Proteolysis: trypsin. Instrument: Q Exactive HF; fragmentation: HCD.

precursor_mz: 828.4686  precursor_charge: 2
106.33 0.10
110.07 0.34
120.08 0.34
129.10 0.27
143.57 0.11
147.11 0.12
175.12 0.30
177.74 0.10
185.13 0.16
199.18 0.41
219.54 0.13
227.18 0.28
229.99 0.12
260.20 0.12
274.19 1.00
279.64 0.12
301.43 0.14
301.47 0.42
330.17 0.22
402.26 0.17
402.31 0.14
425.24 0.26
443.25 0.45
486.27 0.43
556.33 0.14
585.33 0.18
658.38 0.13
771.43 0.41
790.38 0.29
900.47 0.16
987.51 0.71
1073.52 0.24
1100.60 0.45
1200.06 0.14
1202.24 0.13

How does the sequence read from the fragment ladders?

The precursor appears at m/z 828.4686 with charge 2+; its neutral mass is 1654.923 Da.

y series read C-terminus first; origin at water plus a proton (19.018):
y1 175.12: +156.10 = R
y2 274.19: +99.07 = V
y4 486.27: +212.08 = a mass that would fit D + P
y5 585.33: +99.06 = V
y7 771.43: +186.10 = a mass that would fit S + V
y8 900.47: +129.04 = E
y9 987.51: +87.04 = S
y10 1100.60: +113.09 = L/I
Gap between the last y ion and the whole peptide (MH+): 555.33 = a gap, not read here

b ladder (N-terminus first), start = proton (1.007):
b2 227.18: +226.17 = perhaps L/I + L/I
b4 443.25: +216.07 = a mass that would fit D + T, or E + S
b5 556.33: +113.08 = L/I

Partial sequence: <226.17><216.07>LLSE<186.10>V<212.08>VR. Each L may be isoleucine.

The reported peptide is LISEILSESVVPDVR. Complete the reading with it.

The gap of 226.17 is LI, calculated 226.168.
The gap of 216.07 is SE, calculated 216.075.
The gap of 186.10 is SV, calculated 186.100.
The gap of 212.08 is PD, calculated 212.080.
The whole peptide comes to 1654.914 Da, against 1654.923 measured.

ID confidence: 0.90
Ions assigned: 175.12: y1, 199.18: a2, 227.18: b2, 274.19: y2, 330.17: int ISE, 425.24: b4-H2O, 443.25: b4, 486.27: y4, 556.33: b5, 585.33: y5, 771.43: y7, 900.47: y8, 987.51: y9, 1100.60: y10